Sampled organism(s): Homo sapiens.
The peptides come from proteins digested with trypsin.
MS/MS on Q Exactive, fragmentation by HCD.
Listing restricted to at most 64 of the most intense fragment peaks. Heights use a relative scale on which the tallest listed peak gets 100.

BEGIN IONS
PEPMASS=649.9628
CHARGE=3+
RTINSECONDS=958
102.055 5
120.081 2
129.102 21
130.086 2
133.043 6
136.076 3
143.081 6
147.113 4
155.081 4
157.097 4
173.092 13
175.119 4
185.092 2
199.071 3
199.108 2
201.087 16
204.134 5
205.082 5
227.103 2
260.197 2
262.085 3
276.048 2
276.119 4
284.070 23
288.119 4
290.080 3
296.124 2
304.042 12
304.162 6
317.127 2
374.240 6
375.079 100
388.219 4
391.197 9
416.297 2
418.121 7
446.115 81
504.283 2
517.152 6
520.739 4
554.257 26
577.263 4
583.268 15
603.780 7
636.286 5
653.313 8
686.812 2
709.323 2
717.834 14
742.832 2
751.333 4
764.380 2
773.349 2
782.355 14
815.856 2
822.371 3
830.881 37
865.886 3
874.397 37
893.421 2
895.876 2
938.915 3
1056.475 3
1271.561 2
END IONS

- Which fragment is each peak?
  102.055 imm(E)
133.043 imm(C(cam))
173.092 a2
175.119 y1
201.087 b2
288.119 b3
304.162 y2
554.257 y13^3
583.268 y14^3
603.780 y9^2
653.313 y10^2
709.323 y11-NH3^2
717.834 y11^2
773.349 y12-H2O^2
782.355 y12^2
822.371 y13-NH3^2
830.881 y13^2
865.886 y14-NH3^2
874.397 y14^2
938.915 y15^2

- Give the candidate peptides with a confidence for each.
  AESPEEVAC(cam)RKEEEER (99%)
Probably co-isolated: GVC(cam)EETSGAYEKTDTDGK (3+, m/z 649.61): y1 147.113, b2 157.097, y2 204.134, b3 317.127, y6 636.286, y7 764.380, y8 893.421